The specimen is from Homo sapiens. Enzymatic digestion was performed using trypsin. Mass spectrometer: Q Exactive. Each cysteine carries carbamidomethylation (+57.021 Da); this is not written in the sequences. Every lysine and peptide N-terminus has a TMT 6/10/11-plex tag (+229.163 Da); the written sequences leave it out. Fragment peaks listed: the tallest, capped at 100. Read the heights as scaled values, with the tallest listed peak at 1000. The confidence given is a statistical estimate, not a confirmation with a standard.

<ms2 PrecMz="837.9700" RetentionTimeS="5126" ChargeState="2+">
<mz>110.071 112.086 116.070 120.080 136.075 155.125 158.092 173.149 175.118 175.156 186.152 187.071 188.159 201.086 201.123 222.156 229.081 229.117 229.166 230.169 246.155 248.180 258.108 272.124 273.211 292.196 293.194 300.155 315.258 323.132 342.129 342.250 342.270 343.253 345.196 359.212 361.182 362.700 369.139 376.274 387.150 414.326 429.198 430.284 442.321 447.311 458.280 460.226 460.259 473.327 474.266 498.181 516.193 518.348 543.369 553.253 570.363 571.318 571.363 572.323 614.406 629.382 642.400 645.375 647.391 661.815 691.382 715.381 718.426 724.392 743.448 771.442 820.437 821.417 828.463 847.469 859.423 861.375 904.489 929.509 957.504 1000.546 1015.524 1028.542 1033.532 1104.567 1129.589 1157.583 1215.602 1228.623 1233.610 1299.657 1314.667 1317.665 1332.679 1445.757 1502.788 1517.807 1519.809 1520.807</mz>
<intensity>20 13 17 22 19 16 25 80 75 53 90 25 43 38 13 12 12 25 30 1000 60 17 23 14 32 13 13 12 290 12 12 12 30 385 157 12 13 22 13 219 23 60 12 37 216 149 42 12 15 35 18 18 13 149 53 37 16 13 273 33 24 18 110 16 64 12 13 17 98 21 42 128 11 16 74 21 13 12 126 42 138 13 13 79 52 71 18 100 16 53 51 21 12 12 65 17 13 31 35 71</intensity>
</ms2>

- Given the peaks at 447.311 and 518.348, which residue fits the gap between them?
  The gap equals 71.037 and corresponds to alanine (A), which has a residue mass of 71.037.

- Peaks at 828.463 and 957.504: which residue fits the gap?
  Observed difference: 129.041. Matching residue: glutamate (E). Residue mass: 129.043.

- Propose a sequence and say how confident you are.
  IVQ[Deamidated]AEGEAEAAK (prob. 99%)

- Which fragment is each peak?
  376.274 [y1] | 447.311 [y2] | 518.348 [y3] | 647.391 [y4] | 718.426 [y5] | 847.469 [y6] | 904.489 [y7] | 1033.532 [y8] | 1104.567 [y9] | 1233.610 [y10] | 1332.679 [y11] | 343.253 [b1] | 442.321 [b2] | 571.363 [b3] | 642.400 [b4] | 771.442 [b5] | 828.463 [b6] | 957.504 [b7] | 1028.542 [b8] | 1157.583 [b9] | 1228.623 [b10] | 1299.657 [b11] | 430.284 [y2-NH3] | 629.382 [y4-H2O] | 1015.524 [y8-H2O] | 1215.602 [y10-H2O] | 1314.667 [y11-H2O] | 315.258 [a1] | 414.326 [a2] | 543.369 [a3] | 614.406 [a4] | 743.448 [a5] | 929.509 [a7] | 1000.546 [a8] | 1129.589 [a9] | 187.071 [internal EG] | 201.086 [internal Q[Deamidated]A] | 201.123 [internal VQ[Deamidated]-CO] | 229.117 [internal VQ[Deamidated]] | 258.108 [internal AEG] | 272.124 [internal AEA] | 300.155 [internal VQ[Deamidated]A] | 387.150 [internal Q[Deamidated]AEG] | 429.198 [internal VQ[Deamidated]AE] | 230.169 [intact tag]

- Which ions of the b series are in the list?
  b1, b2, b3, b4, b5, b6, b7, b8, b9, b10 and b11.

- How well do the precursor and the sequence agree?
  Since the calculated m/z is 837.9694, the error works out to +0.8 ppm.

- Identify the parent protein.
  Prohibitin-2 (PHB2, Q99623), residues 225 to 236.